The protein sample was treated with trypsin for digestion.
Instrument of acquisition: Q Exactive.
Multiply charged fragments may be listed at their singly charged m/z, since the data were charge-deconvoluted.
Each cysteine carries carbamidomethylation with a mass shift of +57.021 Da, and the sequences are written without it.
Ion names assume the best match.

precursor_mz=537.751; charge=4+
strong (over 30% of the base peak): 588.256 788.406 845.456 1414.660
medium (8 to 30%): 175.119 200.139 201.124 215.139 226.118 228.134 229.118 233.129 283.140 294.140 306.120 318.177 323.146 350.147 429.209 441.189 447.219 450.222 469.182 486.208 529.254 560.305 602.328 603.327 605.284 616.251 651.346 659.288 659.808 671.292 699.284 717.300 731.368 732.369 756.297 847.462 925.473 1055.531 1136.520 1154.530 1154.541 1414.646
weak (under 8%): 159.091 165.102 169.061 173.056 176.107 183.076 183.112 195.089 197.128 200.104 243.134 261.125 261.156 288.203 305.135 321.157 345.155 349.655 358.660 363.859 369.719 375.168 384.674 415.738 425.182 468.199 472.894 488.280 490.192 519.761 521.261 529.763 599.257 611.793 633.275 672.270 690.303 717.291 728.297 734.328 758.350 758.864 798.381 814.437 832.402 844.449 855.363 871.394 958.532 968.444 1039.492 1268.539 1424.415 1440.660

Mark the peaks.
m/z 261.16: y2+
m/z 318.18: y3+
m/z 447.22: y4+
m/z 560.31: y5+
m/z 788.41: y7+
m/z 925.47: y8+
m/z 1154.54: y10+
m/z 1414.66: y12+
m/z 758.35: y13++
m/z 323.15: b3+
m/z 486.21: b4+
m/z 633.28: b5+
m/z 734.33: b6+
m/z 429.21: y4-H2O+
m/z 1136.52: y10-H2O+
m/z 169.06: b2-NH3+
m/z 305.14: b3-H2O+
m/z 306.12: b3-NH3+
m/z 468.20: b4-H2O+
m/z 469.18: b4-NH3+
m/z 616.25: b5-NH3+
m/z 717.30: b6-NH3+
m/z 358.66: b6-H2O++
m/z 672.27: b11-NH3++
m/z 605.28: a5+
m/z 375.17: int PYN
m/z 490.19: int PYND
m/z 756.30: int PYNDHE

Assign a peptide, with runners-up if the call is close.
QGHYFTPYNDHEVLEGNK
Match confidence: very strong, 99%
Other possibilities: none

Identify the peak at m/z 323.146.
Identity of m/z 323.146: b3+ - the first 3 residues (QGH), charge 1+.